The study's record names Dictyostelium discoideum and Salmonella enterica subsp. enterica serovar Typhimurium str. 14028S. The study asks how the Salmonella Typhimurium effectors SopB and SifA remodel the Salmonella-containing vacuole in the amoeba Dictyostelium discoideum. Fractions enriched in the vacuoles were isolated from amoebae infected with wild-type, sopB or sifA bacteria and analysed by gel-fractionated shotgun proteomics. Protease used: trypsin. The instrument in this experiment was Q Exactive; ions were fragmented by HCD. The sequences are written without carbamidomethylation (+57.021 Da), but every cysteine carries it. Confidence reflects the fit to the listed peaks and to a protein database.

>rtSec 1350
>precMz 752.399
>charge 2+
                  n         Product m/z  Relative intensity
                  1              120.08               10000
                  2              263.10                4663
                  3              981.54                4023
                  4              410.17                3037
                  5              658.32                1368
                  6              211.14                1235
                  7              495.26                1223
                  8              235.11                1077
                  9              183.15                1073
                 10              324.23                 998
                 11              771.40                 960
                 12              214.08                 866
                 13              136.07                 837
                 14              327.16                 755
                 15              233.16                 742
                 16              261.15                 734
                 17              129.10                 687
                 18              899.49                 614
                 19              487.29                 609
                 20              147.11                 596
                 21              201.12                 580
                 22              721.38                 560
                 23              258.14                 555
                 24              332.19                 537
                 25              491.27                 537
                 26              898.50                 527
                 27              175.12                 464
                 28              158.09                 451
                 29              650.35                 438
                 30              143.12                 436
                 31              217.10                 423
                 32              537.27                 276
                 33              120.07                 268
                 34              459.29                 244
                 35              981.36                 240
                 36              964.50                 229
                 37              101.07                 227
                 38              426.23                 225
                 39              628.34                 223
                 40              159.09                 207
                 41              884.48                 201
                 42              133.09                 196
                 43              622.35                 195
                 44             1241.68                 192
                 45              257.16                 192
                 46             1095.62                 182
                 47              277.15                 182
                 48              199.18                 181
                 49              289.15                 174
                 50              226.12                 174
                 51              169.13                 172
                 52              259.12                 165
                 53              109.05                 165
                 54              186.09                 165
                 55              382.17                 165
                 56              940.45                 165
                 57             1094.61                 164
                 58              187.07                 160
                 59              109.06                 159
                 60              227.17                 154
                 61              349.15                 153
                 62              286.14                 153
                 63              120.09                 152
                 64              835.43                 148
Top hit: FDFLPIIYYANK 0.99
PTMs: none
Chemical formula: C76H106N14O18
Explained intensity: 77%
Bonds covered: 10 of 11
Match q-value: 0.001
Protein's organism: Dictyostelium discoideum
Residues the ladder does not order: F1-D2
Assigned peaks: 120.08 (F immonium), 129.10 (y1-H2O+), 136.07 (Y immonium), 147.11 (y1+), 158.09 (int AN-CO), 183.15 (int LP-CO), 186.09 (int AN), 199.18 (int II-CO), 211.14 (int LP), 227.17 (int II), 235.11 (a2+), 261.15 (y2+), 263.10 (b2+), 277.15 (int IY), 324.23 (int LPI), 332.19 (y3+), 349.15 (int YAN), 382.17 (a3+), 410.17 (b3+), 487.29 (int PIIY), 491.27 (y8++), 495.26 (y4+), 650.35 (int PIIYY), 658.32 (y5+), 771.40 (y6+), 884.48 (y7+), 964.50 (y8-NH3+), 981.54 (y8+), 1094.61 (y9+), 1095.62 (y9+ M+1), 1241.68 (y10+)